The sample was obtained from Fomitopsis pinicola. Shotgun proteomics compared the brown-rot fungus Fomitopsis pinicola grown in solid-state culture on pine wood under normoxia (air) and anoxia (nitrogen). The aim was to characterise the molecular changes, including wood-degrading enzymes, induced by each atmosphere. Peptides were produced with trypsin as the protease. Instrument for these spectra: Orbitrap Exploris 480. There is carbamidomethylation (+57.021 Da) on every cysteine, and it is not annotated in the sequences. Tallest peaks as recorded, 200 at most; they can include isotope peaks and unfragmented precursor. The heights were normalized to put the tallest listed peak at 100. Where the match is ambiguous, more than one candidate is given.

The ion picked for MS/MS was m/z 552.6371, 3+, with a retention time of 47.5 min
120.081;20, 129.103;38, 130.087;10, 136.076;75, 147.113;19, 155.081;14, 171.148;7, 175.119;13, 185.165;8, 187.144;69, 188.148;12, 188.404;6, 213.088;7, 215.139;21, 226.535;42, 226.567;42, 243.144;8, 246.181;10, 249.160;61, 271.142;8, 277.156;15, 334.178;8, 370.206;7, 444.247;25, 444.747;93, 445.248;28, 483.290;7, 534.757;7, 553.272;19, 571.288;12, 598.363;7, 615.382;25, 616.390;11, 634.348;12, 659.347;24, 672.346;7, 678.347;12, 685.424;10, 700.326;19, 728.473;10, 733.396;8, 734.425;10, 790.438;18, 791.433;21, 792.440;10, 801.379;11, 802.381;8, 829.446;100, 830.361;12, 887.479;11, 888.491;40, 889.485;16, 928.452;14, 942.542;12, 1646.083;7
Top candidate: ERGVEEEVINGVVVK 0.90
Calculated monoisotopic mass: 1654.8890 Da
Error: +0.3 ppm
Share of listed intensity explained: 15%
Bond coverage: 6 of 14
From protein: Fe2OG dioxygenase domain-containing protein (FOMPIDRAFT_1119271, S8FUY4)
Location: 346-360
Observed mass: 1654.889 Da
Residues whose order the peaks leave open: E1-E5, E7-V8, N10-V13
Assignments:
y1-H2O: 129.103
y1-NH3: 130.087
y1: 147.113
y2: 246.181
b5: 571.288
y6-NH3: 598.363
y6: 615.382
y6 iso1: 616.390
b6: 700.326
y7: 728.473
b8: 928.452